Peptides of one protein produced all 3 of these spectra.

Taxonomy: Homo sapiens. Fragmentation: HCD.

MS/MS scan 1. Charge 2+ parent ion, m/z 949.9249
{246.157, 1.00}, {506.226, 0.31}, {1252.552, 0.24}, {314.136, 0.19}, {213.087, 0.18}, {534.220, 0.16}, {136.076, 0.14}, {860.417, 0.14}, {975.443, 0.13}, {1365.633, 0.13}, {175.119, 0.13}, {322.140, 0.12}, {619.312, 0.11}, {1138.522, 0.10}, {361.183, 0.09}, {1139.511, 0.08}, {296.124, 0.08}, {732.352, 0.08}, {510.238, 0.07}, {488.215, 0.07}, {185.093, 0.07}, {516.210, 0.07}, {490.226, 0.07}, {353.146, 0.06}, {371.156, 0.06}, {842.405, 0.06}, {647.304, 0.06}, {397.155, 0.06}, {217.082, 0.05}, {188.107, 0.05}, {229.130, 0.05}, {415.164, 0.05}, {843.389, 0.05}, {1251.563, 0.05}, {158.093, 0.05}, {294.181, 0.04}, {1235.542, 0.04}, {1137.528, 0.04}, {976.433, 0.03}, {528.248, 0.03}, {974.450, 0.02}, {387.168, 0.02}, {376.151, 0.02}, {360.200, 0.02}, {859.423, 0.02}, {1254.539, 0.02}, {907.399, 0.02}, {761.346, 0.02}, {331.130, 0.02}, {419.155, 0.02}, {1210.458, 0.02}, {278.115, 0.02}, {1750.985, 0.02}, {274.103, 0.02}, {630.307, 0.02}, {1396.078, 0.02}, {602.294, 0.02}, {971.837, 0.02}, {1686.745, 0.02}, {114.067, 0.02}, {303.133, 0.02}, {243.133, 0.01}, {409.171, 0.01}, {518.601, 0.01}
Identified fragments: y1 at 175.119, y2 at 246.157, y3 at 361.183, y4 at 490.226, y6 at 732.352, y7 at 860.417, y8 at 975.443, y10 at 1252.552, y11 at 1365.633, y14 at 1686.745, b2 at 213.087, b3 at 314.136, b4 at 371.156, b5 at 534.220, b6 at 647.304, b7 at 761.346, y1-NH3 at 158.093, y2-NH3 at 229.130, y7-H2O at 842.405, y7-NH3 at 843.389, b3-H2O at 296.124, b4-H2O at 353.146, b5-H2O at 516.210, a2 at 185.093, a5 at 506.226, a6 at 619.312, int. DT at 217.082, int. LE at 243.133, int. DTG at 274.103, int. NY at 278.115, int. TGY at 322.140, imm(Y) at 136.076
Possible identities: {"PDTGYINYDQLEEN(deam)AR": 0.99}

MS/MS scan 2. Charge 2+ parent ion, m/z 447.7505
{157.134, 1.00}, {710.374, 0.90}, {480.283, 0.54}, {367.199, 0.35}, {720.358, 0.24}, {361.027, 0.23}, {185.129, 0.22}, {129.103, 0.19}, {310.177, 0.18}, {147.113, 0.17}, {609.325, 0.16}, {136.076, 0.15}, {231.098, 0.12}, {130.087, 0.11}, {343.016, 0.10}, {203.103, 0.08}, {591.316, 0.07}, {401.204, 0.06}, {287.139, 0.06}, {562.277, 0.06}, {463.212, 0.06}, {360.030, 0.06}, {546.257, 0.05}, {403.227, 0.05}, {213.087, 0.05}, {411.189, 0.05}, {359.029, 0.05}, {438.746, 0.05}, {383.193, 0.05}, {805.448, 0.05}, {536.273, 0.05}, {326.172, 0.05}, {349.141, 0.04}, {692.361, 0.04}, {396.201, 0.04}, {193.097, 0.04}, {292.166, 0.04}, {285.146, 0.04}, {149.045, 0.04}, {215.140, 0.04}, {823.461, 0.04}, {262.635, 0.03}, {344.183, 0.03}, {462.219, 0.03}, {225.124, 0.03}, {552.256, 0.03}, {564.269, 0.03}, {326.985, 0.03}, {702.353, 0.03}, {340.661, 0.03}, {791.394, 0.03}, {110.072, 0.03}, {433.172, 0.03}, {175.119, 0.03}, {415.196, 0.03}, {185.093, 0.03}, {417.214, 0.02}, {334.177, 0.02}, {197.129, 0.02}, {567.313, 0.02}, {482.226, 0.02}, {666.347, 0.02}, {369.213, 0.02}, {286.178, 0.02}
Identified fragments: y1 at 147.113, y2 at 310.177, y3 at 367.199, y4 at 480.283, y5 at 609.325, y6 at 710.374, y7 at 823.461, b2 at 185.129, b3 at 286.178, y1-H2O at 129.103, y1-NH3 at 130.087, y2-H2O at 292.166, y5-H2O at 591.316, y6-H2O at 692.361, y7-H2O at 805.448, y7-H2O 2+ at 403.227, b6-H2O at 567.313, a2 at 157.134, parent-H2O 2+ at 438.746, int. LT-H2O at 197.129, int. TE-CO at 203.103, int. TE-H2O at 213.087, int. LT at 215.140, int. TE at 231.098, int. LTE-H2O at 326.172, int. LGY at 334.177, int. LTE at 344.183, int. TELG at 401.204, imm(Y) at 136.076
Possible identities: {"ALTELGYK": 0.99}

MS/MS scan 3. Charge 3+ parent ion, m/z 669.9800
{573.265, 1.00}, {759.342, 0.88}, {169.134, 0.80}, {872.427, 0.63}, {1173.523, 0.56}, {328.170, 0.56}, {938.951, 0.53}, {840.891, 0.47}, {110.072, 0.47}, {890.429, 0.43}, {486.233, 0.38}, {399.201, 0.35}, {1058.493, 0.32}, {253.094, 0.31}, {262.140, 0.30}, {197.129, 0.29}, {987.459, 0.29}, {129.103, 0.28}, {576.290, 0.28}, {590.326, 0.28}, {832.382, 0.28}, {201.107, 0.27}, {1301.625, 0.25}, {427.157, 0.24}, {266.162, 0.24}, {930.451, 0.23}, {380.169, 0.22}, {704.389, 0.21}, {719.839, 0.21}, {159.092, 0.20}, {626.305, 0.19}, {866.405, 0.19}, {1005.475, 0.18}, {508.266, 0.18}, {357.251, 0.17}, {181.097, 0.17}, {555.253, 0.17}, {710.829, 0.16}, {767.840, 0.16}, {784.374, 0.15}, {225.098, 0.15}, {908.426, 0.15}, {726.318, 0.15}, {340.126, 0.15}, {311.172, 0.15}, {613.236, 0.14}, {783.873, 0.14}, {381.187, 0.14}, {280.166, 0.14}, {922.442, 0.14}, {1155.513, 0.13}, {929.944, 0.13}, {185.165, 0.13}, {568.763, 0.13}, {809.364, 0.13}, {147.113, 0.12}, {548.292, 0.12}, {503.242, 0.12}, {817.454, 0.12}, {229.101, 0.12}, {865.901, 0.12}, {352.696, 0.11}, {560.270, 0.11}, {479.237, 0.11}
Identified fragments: y1 at 147.113, y2 at 262.140, y3 at 399.201, y4 at 486.233, y5 at 573.265, y6 at 759.342, y7 at 872.427, y8 at 987.459, y9 at 1058.493, y10 at 1173.523, y11 at 1301.625, y12 2+ at 719.839, y14 2+ at 783.873, y15 2+ at 840.891, y16 2+ at 890.429, y17 2+ at 938.951, y17 3+ at 626.305, b2 at 229.101, b3 at 328.170, b11 2+ at 568.763, y1-H2O at 129.103, y3-H2O at 381.187, y5-H2O at 555.253, y10-H2O at 1155.513, y12-H2O 2+ at 710.829, y15-NH3 2+ at 832.382, y17-H2O 2+ at 929.944, a2 at 201.107, int. PV-CO at 169.134, int. PV at 197.129, int. SH at 225.098, int. HD at 253.094, int. HK at 266.162, int. PVN at 311.172, int. SHD at 340.126, int. NGAH at 380.169, int. SSHD at 427.157, int. PVNGAH at 576.290, imm(H) at 110.072, imm(W) at 159.092, y14 2+ M+1 at 784.374, y17-H2O 2+ M+1 at 930.451
Possible identities: {"MPVNGAHKDADLWSSHDK": 0.90}

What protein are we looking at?
Serine hydroxymethyltransferase, cytosolic (SHMT1, P34896).

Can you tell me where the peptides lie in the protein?
MPVNGAHKDADLWSSHDK (3-20), PDTGYINYDQLEENAR (176-191), ALTELGYK (341-348).

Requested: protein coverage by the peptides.
Residue count: 42 covered of 483 total (9%).